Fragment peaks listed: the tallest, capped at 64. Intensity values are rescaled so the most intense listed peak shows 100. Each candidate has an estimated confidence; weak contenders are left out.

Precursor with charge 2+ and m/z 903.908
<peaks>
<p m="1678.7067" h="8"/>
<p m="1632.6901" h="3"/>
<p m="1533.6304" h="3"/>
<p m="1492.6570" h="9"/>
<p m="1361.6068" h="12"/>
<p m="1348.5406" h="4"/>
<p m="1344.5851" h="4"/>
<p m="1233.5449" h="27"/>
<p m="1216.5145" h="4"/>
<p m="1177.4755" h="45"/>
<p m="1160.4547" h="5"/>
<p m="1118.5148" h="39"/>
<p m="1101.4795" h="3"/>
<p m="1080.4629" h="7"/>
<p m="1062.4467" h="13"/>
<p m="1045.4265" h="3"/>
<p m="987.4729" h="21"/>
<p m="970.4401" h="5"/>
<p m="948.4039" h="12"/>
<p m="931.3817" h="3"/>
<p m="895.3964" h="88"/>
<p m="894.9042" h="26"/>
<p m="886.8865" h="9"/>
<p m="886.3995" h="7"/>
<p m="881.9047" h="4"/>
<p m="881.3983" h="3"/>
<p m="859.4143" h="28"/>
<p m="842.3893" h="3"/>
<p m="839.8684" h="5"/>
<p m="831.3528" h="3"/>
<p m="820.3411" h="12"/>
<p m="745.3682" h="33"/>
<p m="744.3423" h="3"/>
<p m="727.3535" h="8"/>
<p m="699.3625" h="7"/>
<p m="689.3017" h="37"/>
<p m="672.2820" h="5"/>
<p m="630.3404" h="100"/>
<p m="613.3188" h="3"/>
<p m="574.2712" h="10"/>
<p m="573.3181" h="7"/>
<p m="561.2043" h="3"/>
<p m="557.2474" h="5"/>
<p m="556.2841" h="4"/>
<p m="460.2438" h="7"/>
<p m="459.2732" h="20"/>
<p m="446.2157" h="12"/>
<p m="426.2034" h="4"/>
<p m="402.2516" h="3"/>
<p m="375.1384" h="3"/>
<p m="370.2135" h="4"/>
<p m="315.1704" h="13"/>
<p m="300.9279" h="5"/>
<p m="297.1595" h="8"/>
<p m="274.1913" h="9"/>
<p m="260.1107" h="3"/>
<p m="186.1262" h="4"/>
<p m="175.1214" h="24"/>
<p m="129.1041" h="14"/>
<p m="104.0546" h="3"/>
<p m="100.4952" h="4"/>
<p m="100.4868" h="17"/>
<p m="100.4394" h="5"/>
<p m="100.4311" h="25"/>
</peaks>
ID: KGEMQDMQNN[Deamidated]GNGQVR
Estimated probability: 99%
Mods: deamidation on N10; Monoisotopic mass: 1805.7785 Da; Backbone bonds with an ion: 15 of 15; Precursor neutral mass: 1805.801 Da; Stretches of unproven order: none
What each peak is:
- Imm-M, 104.05
- y1, 175.12
- b2, 186.13
- MQ internal, 260.11
- y2, 274.19
- b3-18, 297.16
- b3, 315.17
- MQD internal, 375.14
- y3, 402.25
- b4, 446.22
- y4, 459.27
- b5-17, 557.25
- y5, 573.32
- b5, 574.27
- y6-17, 613.32
- y6, 630.34
- b6, 689.30
- y7, 745.37
- b7, 820.34
- y15-17^2+, 831.35
- y8-17, 842.39
- y8, 859.41
- precursor-18^2+, 894.90
- precursor-17^2+, 895.40
- b8-17, 931.38
- b8, 948.40
- y9-17, 970.44
- y9, 987.47
- b9-17, 1045.43
- b9, 1062.45
- y10-17, 1101.48
- y10, 1118.51
- b10-17, 1160.45
- b10, 1177.48
- y11-17, 1216.51
- y11, 1233.54
- y12-17, 1344.59
- b12, 1348.54
- y12, 1361.61
- y13, 1492.66
- b14, 1533.63
- b15, 1632.69
- y15, 1678.71

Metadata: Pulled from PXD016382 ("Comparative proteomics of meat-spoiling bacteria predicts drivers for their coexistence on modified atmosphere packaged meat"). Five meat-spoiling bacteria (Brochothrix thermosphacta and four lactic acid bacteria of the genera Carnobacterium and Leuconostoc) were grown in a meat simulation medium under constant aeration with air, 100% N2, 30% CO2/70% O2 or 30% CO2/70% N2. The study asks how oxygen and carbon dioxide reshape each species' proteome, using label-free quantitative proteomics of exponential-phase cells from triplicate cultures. Digestion: trypsin. Setup: Q Exactive HF-X, HCD.